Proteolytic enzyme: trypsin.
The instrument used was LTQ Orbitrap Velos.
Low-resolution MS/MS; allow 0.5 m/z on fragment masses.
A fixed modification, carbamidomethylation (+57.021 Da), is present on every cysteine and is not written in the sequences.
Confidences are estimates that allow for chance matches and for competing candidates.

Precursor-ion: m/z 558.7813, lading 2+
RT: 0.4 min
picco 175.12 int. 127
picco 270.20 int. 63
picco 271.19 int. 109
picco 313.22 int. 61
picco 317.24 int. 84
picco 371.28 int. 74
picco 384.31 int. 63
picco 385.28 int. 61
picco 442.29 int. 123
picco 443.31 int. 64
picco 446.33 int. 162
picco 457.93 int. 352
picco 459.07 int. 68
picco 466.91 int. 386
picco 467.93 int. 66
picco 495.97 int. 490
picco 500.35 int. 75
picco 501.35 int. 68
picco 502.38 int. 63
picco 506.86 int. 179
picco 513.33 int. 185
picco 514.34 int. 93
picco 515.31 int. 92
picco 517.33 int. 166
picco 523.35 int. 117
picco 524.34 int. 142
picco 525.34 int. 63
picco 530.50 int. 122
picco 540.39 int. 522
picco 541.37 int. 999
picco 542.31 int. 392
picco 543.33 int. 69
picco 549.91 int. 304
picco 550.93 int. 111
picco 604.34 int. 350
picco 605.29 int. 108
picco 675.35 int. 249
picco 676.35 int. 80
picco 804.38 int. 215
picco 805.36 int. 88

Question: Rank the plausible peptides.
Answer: LAQEASAEAAR
Assignment confidence: 99%
Runners-up: none

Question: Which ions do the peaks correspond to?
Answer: y9(2+) at 466.91, y9-H2O(2+) at 457.93, y6 at 604.34, prec-H2O(2+) at 549.91, y7 at 675.35, y8 at 804.38, b5 at 513.33, y5 at 517.33, y4 at 446.33, y1 at 175.12, b4 at 442.29, y6 iso1 at 605.29, y8 iso1 at 805.36, y3 at 317.24, y7 iso1 at 676.35, y5-NH3 at 500.35, b3 at 313.22

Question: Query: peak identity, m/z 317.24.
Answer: The peak at m/z 317.24 belongs to y3, i.e. the last 3 residues (AAR), charge 1+.